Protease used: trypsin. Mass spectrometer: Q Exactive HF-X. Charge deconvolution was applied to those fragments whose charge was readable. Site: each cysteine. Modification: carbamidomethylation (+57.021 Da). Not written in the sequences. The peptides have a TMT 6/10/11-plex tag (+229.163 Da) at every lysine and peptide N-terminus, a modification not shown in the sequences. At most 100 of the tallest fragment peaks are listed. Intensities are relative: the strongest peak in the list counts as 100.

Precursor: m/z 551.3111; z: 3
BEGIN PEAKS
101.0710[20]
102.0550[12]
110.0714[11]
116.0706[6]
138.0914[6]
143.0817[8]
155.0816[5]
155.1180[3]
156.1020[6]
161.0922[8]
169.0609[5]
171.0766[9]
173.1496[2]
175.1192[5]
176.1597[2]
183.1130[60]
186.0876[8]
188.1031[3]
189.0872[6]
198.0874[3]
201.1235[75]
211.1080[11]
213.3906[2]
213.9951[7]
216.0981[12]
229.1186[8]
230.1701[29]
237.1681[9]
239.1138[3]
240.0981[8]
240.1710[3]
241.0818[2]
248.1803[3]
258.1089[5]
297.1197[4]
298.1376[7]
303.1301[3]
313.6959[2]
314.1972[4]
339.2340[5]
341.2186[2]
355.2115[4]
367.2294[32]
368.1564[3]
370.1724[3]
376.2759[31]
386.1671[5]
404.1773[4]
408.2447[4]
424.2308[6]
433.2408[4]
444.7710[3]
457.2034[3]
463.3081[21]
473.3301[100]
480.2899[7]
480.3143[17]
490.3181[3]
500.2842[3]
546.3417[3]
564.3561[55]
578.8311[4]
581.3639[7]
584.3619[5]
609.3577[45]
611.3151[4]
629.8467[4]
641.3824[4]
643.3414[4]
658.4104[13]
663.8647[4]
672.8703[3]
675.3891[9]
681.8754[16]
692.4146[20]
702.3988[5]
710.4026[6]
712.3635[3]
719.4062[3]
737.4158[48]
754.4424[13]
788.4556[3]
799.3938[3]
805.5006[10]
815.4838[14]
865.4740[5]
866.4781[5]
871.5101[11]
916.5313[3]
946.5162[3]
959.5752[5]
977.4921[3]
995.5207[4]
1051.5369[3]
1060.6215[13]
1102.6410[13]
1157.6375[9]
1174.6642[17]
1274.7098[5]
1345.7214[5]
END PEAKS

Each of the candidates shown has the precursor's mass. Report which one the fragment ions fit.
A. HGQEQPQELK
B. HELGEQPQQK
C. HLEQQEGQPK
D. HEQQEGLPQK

Selected: C, HLEQQEGQPK. How many b and y ions match? 3 for A, 5 for B, 11 for C and 5 for D.

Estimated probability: 0.99
What each peak is: 101.07 imm(Q), 102.06 imm(E), 110.07 imm(H), 230.17 whole tag, 237.17 y2^2, 339.23 a1, 367.23 b1, 368.16 internal EQQ-H2O, 376.28 y1, 386.17 internal EQQ, 424.23 b5-H2O^2, 433.24 b5^2, 473.33 y2, 480.31 b2, 581.36 a3, 584.36 y3-NH3, 609.36 b3, 641.38 y4-NH3, 658.41 y4, 719.41 b4-H2O, 737.42 b4, 865.47 b5, 866.48 b5 iso1, 977.49 b6-NH3, 1051.54 b7